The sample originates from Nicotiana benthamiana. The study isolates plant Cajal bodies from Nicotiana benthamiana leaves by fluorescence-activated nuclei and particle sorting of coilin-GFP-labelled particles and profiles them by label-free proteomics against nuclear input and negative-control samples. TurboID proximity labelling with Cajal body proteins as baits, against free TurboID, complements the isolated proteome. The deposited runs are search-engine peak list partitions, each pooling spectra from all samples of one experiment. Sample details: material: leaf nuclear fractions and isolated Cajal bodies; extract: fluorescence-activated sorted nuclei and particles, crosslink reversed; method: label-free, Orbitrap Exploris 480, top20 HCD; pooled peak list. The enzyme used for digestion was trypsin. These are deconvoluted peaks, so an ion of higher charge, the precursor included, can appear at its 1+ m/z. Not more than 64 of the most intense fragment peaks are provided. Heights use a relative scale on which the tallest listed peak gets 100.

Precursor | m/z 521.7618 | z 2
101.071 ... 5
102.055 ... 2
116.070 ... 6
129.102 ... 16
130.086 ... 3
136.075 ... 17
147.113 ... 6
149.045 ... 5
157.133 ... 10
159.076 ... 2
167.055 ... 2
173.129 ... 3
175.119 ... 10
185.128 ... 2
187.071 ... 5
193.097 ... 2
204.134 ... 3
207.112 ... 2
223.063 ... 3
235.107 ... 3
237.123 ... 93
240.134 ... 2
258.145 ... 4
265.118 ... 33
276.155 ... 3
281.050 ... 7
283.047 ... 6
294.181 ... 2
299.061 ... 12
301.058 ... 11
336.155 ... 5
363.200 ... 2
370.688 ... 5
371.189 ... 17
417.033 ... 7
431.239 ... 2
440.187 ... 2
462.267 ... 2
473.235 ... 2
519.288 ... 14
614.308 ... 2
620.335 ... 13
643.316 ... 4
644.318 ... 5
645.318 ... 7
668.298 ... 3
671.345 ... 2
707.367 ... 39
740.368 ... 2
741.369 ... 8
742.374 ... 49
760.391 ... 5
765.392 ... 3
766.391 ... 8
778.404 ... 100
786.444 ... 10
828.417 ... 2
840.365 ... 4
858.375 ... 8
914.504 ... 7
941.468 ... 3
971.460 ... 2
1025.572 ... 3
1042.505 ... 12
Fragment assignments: 175.119 [y1 +R] | 363.200 [y3 +ST] | 462.267 [y4 +V] | 519.288 [y5 +G] | 620.335 [y6 +T] | 707.367 [y7 +S] | 778.404 [y8 +A] | 941.468 [y9 +Y] | 265.118 [b2 +TY] | 336.155 [b3 +A] | 760.391 [y8-H2O] | 237.123 [a2] | 159.076 [int AS] | 207.112 [int YA-CO] | 235.107 [int YA] | 240.134 [int TGV-H2O] | 258.145 [int TGV] | 136.075 [Imm-Y]
Best hit: TYASTGVSTR (very high)
Mods: none | Molecular formula: C43H71N13O17 | Mass error: -0.0 ppm